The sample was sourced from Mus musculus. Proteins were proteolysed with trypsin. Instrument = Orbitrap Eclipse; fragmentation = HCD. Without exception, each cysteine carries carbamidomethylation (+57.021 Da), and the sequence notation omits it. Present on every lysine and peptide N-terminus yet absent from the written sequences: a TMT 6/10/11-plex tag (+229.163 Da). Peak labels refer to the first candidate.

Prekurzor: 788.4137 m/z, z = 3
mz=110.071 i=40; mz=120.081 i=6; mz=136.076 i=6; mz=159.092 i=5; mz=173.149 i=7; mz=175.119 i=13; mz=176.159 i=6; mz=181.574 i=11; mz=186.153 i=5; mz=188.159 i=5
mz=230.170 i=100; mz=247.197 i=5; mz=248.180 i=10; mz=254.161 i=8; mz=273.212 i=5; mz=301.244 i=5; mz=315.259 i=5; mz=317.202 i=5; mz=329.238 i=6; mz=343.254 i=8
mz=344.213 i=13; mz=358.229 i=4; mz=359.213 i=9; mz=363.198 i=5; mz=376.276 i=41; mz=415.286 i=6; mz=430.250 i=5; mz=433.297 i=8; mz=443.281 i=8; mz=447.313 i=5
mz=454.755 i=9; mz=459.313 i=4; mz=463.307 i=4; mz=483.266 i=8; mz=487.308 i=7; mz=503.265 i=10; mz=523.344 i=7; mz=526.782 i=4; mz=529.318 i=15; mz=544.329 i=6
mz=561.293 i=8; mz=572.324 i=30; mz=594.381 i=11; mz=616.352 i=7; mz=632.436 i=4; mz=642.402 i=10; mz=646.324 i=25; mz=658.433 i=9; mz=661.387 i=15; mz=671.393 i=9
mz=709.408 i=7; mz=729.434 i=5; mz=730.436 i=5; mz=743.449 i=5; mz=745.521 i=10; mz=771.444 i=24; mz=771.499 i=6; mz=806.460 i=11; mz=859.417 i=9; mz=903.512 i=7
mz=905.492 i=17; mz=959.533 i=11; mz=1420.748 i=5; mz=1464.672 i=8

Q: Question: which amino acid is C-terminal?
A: Lysine (K).

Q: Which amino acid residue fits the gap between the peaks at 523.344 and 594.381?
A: That is a gap of 71.037, so it matches alanine (A) (residue mass 71.037).

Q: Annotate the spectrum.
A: 110.071 immonium H; 120.081 immonium F; 136.076 immonium Y; 230.170 whole tag; 301.244 a1; 329.238 b1; 376.276 y1; 454.755 b6 2+; 483.266 b7 2+; 523.344 y2; 526.782 b8 2+; 529.318 b3; 561.293 b9-H2O 2+; 594.381 y3; 642.402 b4; 709.408 y4; 743.449 a5; 771.444 b5; 806.460 y5; 903.512 y6

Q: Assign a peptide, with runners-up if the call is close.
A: VAELEHGSSAYSPPDAFK [secure]

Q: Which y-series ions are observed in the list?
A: y1, y2, y3, y4, y5 and y6.

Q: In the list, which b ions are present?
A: b1, b3, b4, b5, b6, b7 and b8.

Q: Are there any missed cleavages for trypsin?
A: No missed cleavages.

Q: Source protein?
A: Neuronal pentraxin receptor (Nptxr, Q99J85), residues 271 to 288 (shared; other genes: 1).